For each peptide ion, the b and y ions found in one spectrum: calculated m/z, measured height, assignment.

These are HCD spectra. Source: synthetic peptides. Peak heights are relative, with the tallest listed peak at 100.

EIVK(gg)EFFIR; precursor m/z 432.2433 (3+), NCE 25
[
- peak 175.1190 / 14 = y1
- peak 218.1394 / 11 = y3^2
- peak 243.1339 / 7 = b2
- peak 288.2030 / 33 = y2
- peak 291.6736 / 9 = y4^2
- peak 435.2714 / 100 = y3
- peak 477.2638 / 31 = y6^2
- peak 526.7980 / 25 = y7^2
- peak 582.3398 / 65 = y4
- peak 583.3400 / 23 = y8^2
- peak 711.3824 / 37 = y5
]

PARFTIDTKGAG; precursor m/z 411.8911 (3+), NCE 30
[
- peak 147.0764 / 15 = y2
- peak 163.1028 / 5 = b3^2
- peak 169.0972 / 6 = b2
- peak 204.0979 / 7 = y3
- peak 236.6370 / 9 = b4^2
- peak 274.6374 / 2 = y6^2
- peak 287.1608 / 65 = b5^2
- peak 325.1983 / 17 = b3
- peak 331.1794 / 2 = y7^2
- peak 332.1928 / 38 = y4
- peak 343.7029 / 7 = b6^2
- peak 401.2163 / 30 = b7^2
- peak 433.2405 / 55 = y5
- peak 451.7402 / 6 = b8^2
- peak 455.2375 / 8 = y9^2
- peak 472.2667 / 11 = b4
- peak 515.7877 / 2 = b9^2
- peak 533.2880 / 12 = y10^2
- peak 544.2984 / 12 = b10^2
- peak 548.2675 / 82 = y6
- peak 568.8066 / 82 = y11^2
- peak 573.3143 / 100 = b5
- peak 579.8170 / 1 = b11^2
- peak 661.3515 / 11 = y7
- peak 686.3984 / 7 = b6
- peak 762.3992 / 2 = y8
- peak 801.4254 / 17 = b7
- peak 902.4730 / 5 = b8
- peak 909.4677 / 1 = y9
]

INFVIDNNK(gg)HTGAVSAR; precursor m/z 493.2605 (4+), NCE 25
[
- peak 175.1190 / 2 = y1
- peak 228.1343 / 29 = b2
- peak 246.1561 / 1 = y2
- peak 331.1850 / 2 = y7^2
- peak 333.1881 / 15 = y3
- peak 375.2027 / 11 = b3
- peak 385.5390 / 1 = y10^3
- peak 399.7145 / 4 = y8^2
- peak 423.5533 / 5 = y11^3
- peak 432.2565 / 6 = y4
- peak 461.8956 / 7 = y12^3
- peak 474.2711 / 9 = b4
- peak 499.5903 / 36 = y13^3
- peak 503.2936 / 3 = y5
- peak 520.7834 / 8 = y9^2
- peak 532.6132 / 20 = y14^3
- peak 560.3151 / 11 = y6
- peak 575.6287 / 7 = b15^3
- peak 577.8049 / 9 = y10^2
- peak 581.6359 / 52 = y15^3
- peak 619.6503 / 33 = y16^3
- peak 634.8264 / 21 = y11^2
- peak 661.3628 / 7 = y7
- peak 692.3398 / 64 = y12^2
- peak 702.3821 / 1 = b6
- peak 748.8818 / 100 = y13^2
- peak 769.8892 / 1 = b13^2
- peak 798.4217 / 43 = y8
- peak 871.9503 / 1 = y15^2
]

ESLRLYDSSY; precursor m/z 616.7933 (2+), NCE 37
[
- peak 182.0812 / 100 = y1
- peak 269.1132 / 34 = y2
- peak 486.2671 / 24 = b4
- peak 599.3511 / 10 = b5
- peak 762.4145 / 9 = b6
- peak 877.4414 / 75 = b7
- peak 964.4734 / 15 = b8
- peak 1016.5048 / 8 = y8
- peak 1051.5055 / 9 = b9
]

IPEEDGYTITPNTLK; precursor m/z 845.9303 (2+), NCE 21
[
- peak 147.1128 / 5 = y1
- peak 211.1441 / 6 = b2
- peak 260.1969 / 2 = y2
- peak 340.1867 / 5 = b3
- peak 361.2445 / 1 = y3
- peak 469.2293 / 5 = b4
- peak 572.3402 / 18 = y5
- peak 584.2562 / 11 = b5
- peak 673.3879 / 21 = y6
- peak 740.8619 / 4 = y13^2
- peak 786.4720 / 7 = y7
- peak 789.3883 / 100 = y14^2
- peak 804.3410 / 7 = b7
- peak 887.5197 / 18 = y8
- peak 905.3887 / 6 = b8
- peak 1018.4728 / 11 = b9
- peak 1050.5830 / 3 = y9
- peak 1107.6045 / 13 = y10
- peak 1119.5204 / 9 = b10
- peak 1222.6313 / 8 = y11
- peak 1351.6740 / 6 = y12
- peak 1431.6638 / 2 = b13
- peak 1480.7166 / 12 = y13
- peak 1544.7479 / 2 = b14
- peak 1577.7693 / 2 = y14
]

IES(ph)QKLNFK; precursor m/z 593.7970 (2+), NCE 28
[
- peak 147.1128 / 70 = y1
- peak 243.1339 / 100 = b2
- peak 294.1812 / 65 = y2
- peak 408.2242 / 68 = y3
- peak 410.1323 / 18 = b3
- peak 472.7337 / 64 = y7^2
- peak 521.3082 / 91 = y4
- peak 537.2550 / 33 = y8^2
- peak 649.4032 / 55 = y5
- peak 777.4617 / 66 = y6
- peak 779.3699 / 14 = b6
- peak 893.4128 / 16 = b7
- peak 944.4601 / 60 = y7
- peak 1040.4812 / 12 = b8
]

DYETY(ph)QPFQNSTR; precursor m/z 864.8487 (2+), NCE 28
[
- peak 175.1190 / 2 = y1
- peak 276.1666 / 1 = y2
- peak 279.0975 / 16 = b2
- peak 363.1987 / 5 = y3
- peak 408.1401 / 13 = b3
- peak 425.2143 / 1 = y7^2
- peak 477.2416 / 12 = y4
- peak 489.2436 / 1 = y8^2
- peak 509.1878 / 6 = b4
- peak 605.3002 / 12 = y5
- peak 661.2823 / 4 = y10^2
- peak 752.2175 / 2 = b5
- peak 752.3686 / 2 = y6
- peak 849.4213 / 100 = y7
- peak 880.2761 / 2 = b6
- peak 977.4799 / 29 = y8
- peak 1220.5095 / 16 = y9
- peak 1321.5573 / 17 = y10
]

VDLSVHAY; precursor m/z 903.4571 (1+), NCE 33
[
- peak 215.1026 / 7 = b2
- peak 328.1867 / 8 = b3
- peak 390.1772 / 100 = y3
- peak 415.2187 / 17 = b4
- peak 489.2456 / 11 = y4
- peak 514.2871 / 6 = b5
- peak 576.2776 / 8 = y5
- peak 651.3461 / 43 = b6
- peak 689.3617 / 16 = y6
- peak 722.3832 / 31 = b7
]

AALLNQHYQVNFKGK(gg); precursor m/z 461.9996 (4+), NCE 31
[
- peak 143.0815 / 69 = b2
- peak 256.1656 / 25 = b3
- peak 261.1557 / 31 = y1
- peak 318.1772 / 32 = y2
- peak 446.2722 / 17 = y3
- peak 454.9019 / 4 = y10^3
- peak 520.2696 / 30 = b9^2
- peak 530.6110 / 8 = y12^3
- peak 549.2905 / 7 = y8^2
- peak 593.3406 / 26 = y4
- peak 617.8200 / 27 = y9^2
- peak 681.8493 / 52 = y10^2
- peak 707.3835 / 30 = y5
- peak 738.8707 / 100 = y11^2
- peak 795.4128 / 68 = y12^2
- peak 806.4519 / 17 = y6
- peak 934.5105 / 6 = y7
- peak 1097.5739 / 13 = y8
]

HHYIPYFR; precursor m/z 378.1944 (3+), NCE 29
[
- peak 175.1190 / 18 = y1
- peak 219.5979 / 2 = b3^2
- peak 275.1251 / 64 = b2
- peak 291.6554 / 19 = y4^2
- peak 322.1874 / 18 = y2
- peak 438.1884 / 40 = b3
- peak 485.2507 / 44 = y3
- peak 551.2725 / 7 = b4
- peak 582.3035 / 100 = y4
]

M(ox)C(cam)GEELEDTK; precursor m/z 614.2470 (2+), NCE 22
[
- peak 147.1128 / 13 = y1
- peak 248.1605 / 61 = y2
- peak 308.0733 / 54 = b2
- peak 363.1874 / 32 = y3
- peak 365.0948 / 8 = b3
- peak 492.2300 / 33 = y4
- peak 494.1374 / 22 = b4
- peak 605.3141 / 24 = y5
- peak 623.1800 / 15 = b5
- peak 734.3567 / 29 = y6
- peak 736.2640 / 11 = b6
- peak 863.3993 / 18 = y7
- peak 865.3066 / 11 = b7
- peak 920.4207 / 100 = y8
- peak 980.3336 / 49 = b8
- peak 1080.4514 / 13 = y9
- peak 1081.3812 / 5 = b9
]

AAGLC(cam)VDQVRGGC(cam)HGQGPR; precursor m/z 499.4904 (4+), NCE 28
[
- peak 143.0815 / 14 = b2
- peak 200.1030 / 11 = b3
- peak 313.1870 / 3 = b4
- peak 326.1697 / 2 = y6^2
- peak 329.1932 / 1 = y3
- peak 436.8828 / 3 = y12^3
- peak 457.2518 / 1 = y4
- peak 475.2251 / 10 = y13^3
- peak 508.2479 / 23 = y14^3
- peak 514.2732 / 7 = y5
- peak 541.2570 / 4 = y10^2
- peak 556.2561 / 9 = b16^3
- peak 561.5914 / 100 = y15^3
- peak 590.7913 / 5 = y11^2
- peak 599.2861 / 11 = y16^3
- peak 618.2933 / 33 = y17^3
- peak 641.9724 / 3 = y18^3
- peak 651.3322 / 1 = y6
- peak 654.8206 / 10 = y12^2
- peak 712.3340 / 43 = y13^2
- peak 761.8682 / 29 = y14^2
- peak 833.8805 / 1 = b16^2
- peak 841.8835 / 30 = y15^2
]

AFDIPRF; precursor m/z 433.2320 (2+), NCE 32
[
- peak 219.1128 / 16 = b2
- peak 322.1874 / 4 = y2
- peak 334.1397 / 14 = b3
- peak 419.2401 / 61 = y3
- peak 532.3242 / 61 = y4
- peak 647.3511 / 100 = y5
- peak 794.4196 / 9 = y6
]